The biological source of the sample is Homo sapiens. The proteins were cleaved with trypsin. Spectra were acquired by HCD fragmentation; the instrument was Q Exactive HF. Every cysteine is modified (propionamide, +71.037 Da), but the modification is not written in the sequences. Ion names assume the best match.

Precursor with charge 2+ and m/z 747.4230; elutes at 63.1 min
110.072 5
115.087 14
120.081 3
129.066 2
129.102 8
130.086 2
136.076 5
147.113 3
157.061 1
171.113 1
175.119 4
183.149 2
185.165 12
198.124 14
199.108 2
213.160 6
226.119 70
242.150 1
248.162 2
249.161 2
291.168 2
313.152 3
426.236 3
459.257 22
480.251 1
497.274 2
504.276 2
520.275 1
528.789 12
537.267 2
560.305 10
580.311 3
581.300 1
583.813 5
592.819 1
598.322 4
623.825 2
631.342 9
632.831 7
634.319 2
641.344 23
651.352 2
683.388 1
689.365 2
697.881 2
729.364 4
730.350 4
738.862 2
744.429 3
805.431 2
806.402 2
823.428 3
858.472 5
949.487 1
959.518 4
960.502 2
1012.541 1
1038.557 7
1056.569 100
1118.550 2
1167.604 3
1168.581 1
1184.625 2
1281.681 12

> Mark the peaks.
1056.57: y10
226.12: internal-PQ
641.34: y12 2+
459.26: y4
198.12: internal-PQ-CO
1281.68: y12
185.17: a2
528.79: y10 2+
560.31: y5
631.34: y6
129.10: y1-H2O
632.83: y12-NH3 2+
1038.56: y10-H2O
213.16: b2
583.81: y11-H2O 2+
858.47: y8
959.52: y9
598.32: internal-PTNLAT
744.43: y7
1167.60: y11-NH3
147.11: y1
313.15: internal-PTN
426.24: internal-PTNL
130.09: y1-NH3
697.88: y13 2+
248.16: y2
497.27: internal-PTNLA
1184.63: y11
651.35: internal-PQPTNL
199.11: internal-PT
592.82: y11 2+
520.28: y10-NH3 2+
171.11: internal-PT-CO

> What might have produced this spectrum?
1. VLPQPTNLATPNTK - 99%